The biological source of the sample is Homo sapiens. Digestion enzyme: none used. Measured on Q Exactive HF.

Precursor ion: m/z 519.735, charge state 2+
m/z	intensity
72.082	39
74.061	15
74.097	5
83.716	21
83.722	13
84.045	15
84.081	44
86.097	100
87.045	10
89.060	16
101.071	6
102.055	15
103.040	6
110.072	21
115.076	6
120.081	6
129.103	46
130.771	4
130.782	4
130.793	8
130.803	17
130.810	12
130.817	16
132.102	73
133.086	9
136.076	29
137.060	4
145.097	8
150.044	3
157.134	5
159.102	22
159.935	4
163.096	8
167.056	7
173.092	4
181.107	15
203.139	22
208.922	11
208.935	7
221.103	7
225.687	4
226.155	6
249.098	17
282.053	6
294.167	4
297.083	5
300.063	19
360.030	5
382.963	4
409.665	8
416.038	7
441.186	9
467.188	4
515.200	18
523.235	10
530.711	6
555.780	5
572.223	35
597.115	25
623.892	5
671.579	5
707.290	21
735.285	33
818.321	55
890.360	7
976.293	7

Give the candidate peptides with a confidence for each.
[Gln->pyro-Glu]-QHEHGYTAL - 99%

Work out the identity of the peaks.
86.097: imm L/I
132.102: y1
818.321: b7-H2O
572.223: b5
735.285: b6
136.076: imm Y
203.139: y2
707.290: a6
110.072: imm H
515.200: b4
249.098: b2
84.045: a1
102.055: imm E
74.061: imm T
409.665: b7-H2O^2
145.097: internal TA-CO
221.103: a2
101.071: imm Q
173.092: internal TA

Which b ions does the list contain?
b2, b4, b5 and b6.

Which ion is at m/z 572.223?
mz=572.223; ion=b5; description=the first 5 residues (QHEHG), charge 1+